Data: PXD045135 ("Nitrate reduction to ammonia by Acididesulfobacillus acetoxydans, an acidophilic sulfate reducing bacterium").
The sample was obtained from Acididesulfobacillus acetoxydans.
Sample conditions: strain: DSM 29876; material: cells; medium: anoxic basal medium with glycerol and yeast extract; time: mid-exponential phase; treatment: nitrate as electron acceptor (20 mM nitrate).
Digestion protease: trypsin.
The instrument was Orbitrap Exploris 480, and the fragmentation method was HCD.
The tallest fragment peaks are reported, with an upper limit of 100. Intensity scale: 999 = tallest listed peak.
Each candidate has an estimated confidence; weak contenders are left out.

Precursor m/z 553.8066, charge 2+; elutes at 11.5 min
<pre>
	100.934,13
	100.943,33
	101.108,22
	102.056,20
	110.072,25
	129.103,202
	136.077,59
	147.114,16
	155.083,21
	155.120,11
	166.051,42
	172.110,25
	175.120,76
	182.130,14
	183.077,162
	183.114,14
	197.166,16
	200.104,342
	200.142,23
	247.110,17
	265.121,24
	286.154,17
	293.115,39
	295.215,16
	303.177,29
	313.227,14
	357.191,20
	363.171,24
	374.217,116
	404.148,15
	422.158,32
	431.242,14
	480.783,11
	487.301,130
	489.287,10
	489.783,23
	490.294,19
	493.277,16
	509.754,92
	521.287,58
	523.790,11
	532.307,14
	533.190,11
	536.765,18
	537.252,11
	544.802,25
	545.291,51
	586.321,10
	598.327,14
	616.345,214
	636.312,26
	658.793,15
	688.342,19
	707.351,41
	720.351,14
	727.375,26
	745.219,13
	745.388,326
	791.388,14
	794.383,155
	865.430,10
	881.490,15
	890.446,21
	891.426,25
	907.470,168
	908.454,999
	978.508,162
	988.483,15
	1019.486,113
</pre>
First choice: KALSADFQAR (0.98)
Modified residues: none | Monoisotopic mass: 1105.5880 Da | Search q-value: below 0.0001 | Protein: Exo-alpha-sialidase (DEACI_2063, A0A8S0Y4R9) | Position in protein: 342-351 | Observed mass: 1105.599 Da | Residues whose order the peaks leave open: Q8-A9
Marked peaks:
- 101.108: a1+
- 175.120: y1+
- 182.130: b2-H2O+
- 183.114: b2-NH3+
- 200.142: b2+
- 295.215: b3-H2O+
- 313.227: b3+
- 357.191: y3-NH3+
- 374.217: y3+
- 521.287: y4+
- 544.802: parent-H2O++
- 545.291: parent-NH3++
- 586.321: b6+
- 636.312: y5+
- 707.351: y6+
- 794.383: y7+
- 890.446: y8-NH3+
- 907.470: y8+
- 978.508: y9+